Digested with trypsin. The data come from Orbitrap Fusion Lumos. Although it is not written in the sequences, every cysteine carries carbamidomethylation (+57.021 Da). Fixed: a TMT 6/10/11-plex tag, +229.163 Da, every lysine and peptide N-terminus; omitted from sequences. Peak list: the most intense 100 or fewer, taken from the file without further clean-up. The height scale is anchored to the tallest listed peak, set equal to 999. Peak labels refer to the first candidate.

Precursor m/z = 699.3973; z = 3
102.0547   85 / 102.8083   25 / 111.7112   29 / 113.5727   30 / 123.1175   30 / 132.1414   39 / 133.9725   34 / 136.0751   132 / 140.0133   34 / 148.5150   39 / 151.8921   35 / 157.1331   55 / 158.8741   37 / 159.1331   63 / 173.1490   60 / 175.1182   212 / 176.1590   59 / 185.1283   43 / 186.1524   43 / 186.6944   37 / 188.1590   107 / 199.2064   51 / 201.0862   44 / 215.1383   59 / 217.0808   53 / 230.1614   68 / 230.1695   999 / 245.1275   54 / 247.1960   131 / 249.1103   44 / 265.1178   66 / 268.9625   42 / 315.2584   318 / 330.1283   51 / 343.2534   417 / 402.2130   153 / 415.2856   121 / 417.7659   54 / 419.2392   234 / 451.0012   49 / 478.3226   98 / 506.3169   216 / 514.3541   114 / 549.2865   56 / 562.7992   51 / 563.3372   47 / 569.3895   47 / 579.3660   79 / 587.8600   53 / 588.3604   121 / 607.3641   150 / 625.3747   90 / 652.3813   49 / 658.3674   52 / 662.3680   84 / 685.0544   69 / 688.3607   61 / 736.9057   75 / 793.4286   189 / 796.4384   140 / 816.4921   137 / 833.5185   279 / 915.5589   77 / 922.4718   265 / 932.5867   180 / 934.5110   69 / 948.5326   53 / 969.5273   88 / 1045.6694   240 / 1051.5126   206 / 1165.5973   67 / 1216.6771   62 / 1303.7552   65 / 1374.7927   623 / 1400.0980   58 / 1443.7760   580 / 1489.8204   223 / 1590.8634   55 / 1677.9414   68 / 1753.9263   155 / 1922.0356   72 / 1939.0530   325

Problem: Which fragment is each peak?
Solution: y1 175.1182, y3 419.2392, y5 833.5185, y6 932.5867, y7 1045.6694, y8++ 587.8600, y9 1303.7552, y9++ 652.3813, y10 1374.7927, y11 1489.8204, y12 1590.8634, y13 1753.9263, b1 343.2534, b2 506.3169, b3 607.3641, b5 793.4286, b6 922.4718, b7 1051.5126, b11 1677.9414, y3-NH3 402.2130, y5-NH3 816.4921, y6-NH3 915.5589, y11-NH3++ 736.9057, a1 315.2584, a2 478.3226, a3 579.3660, int AE 201.0862, int TN[Deamidated] 217.0808, int PF 245.1275, int YT 265.1178, int AEE 330.1283, int GK 415.2856, int VGK 514.3541, E immonium 102.0547, Y immonium 136.0751, tag ion 230.1695

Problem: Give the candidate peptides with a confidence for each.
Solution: IYTN[Deamidated]AEELVGKPFR - confident, 98%

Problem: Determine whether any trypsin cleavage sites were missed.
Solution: There are none.